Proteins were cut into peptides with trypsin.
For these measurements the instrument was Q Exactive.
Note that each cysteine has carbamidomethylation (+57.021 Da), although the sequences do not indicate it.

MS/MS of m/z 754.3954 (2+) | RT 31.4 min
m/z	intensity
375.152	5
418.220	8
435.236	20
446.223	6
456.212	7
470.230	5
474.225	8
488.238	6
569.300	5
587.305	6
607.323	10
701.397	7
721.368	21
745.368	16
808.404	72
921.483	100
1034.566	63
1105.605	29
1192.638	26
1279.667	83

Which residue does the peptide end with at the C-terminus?
Arginine, R.

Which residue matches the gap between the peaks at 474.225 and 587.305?
Observed 113.080, residue mass 113.084, matched to leucine or isoleucine (L/I).

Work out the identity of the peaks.
y8: 921.483
y12: 1279.667
y7: 808.404
y9: 1034.566
y10: 1105.605
y11: 1192.638
y6: 721.368
y3: 435.236
y5: 607.323
b5: 474.225
b5-H2O: 456.212
a5: 446.223
b6: 587.305
b6-H2O: 569.300
internal-ESSA: 375.152

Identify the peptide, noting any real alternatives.
VESSAILSNATPYR
Estimated probability: 0.99

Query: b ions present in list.
b5 and b6.